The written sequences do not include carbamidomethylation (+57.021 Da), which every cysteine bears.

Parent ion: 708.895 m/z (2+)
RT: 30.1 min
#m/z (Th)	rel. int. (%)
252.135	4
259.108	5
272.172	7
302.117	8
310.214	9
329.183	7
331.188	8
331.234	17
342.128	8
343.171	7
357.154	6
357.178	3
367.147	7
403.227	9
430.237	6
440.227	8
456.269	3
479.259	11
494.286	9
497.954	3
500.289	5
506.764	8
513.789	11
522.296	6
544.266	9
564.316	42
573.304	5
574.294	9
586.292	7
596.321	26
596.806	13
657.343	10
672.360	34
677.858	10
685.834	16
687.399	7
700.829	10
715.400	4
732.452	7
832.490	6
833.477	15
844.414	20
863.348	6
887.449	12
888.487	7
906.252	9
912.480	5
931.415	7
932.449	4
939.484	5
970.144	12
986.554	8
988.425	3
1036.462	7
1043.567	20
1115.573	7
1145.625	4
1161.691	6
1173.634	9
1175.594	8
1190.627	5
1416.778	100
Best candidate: LLM[+15.9949]GPGPINVHPR
ID confidence: high, 90%
Modified residues: oxidation on M3
Matched intensity: 33%
Bonds covered: 5 of 12
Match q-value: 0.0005
Protein's organism: Caulobacter vibrioides
Measured neutral mass: 1415.775 Da
Peak labels: [(272.172, "y2"), (310.214, "b3-CH4SO"), (513.789, "y10-NH3²⁺"), (522.296, "y10²⁺"), (564.316, "b11-H2O²⁺"), (573.304, "b11²⁺"), (832.490, "y7"), (986.554, "y9"), (1043.567, "y10"), (1145.625, "b11"), (1190.627, "y11"), (1416.778, "precursor")]

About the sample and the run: The biological material was derived from Caulobacter vibrioides NA1000. Sample conditions: strain: NA1000; material: whole cells. Digestion protease: trypsin. The experiment used timsTOF Pro as its mass spectrometer.